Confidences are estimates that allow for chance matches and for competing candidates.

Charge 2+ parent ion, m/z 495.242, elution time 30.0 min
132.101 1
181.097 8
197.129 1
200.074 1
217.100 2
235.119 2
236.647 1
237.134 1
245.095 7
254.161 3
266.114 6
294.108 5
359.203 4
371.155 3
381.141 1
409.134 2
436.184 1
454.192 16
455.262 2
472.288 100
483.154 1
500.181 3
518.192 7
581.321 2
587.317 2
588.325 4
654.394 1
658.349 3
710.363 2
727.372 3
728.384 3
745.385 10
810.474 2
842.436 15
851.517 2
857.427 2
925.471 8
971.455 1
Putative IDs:
#1 M[+15.9949]PSADPRSL (confidence 99%)
Chemical formula: C40H68N12O15S | Calculated mass: 988.4648 Da | Explained intensity: 78% | Bonds covered: 6 of 8 | Protein: RING finger protein 214 (RNF214, Q8ND24) | Protein's organism: Homo sapiens | Neutral mass: 988.469 Da
What each peak is: y1 = 132.101, b2-CH4SO = 181.097, a2 = 217.100, y4^2 = 236.647, b2 = 245.095, int. PR = 254.161, int. PSAD = 371.155, b5-CH4SO = 454.192, y4-NH3 = 455.262, y4 = 472.288, b5-H2O = 500.181, b5 = 518.192, y5 = 587.317, y6 = 658.349, y7-H2O = 727.372, y7 = 745.385, y8 = 842.436

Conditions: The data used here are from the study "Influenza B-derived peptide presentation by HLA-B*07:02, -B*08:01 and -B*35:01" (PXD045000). The sample was taken from Homo sapiens. Sample conditions: strain: C1R.B*35:01; material: B-lymphoblastoid cells; genotype: transfected with HLA-B*35:01; treatment: uninfected; extract: HLA class I peptides immunopurified with W6/32 antibody; fraction: pool 2. These are peptides measured without any protease digest. Spectrometer: Q Exactive.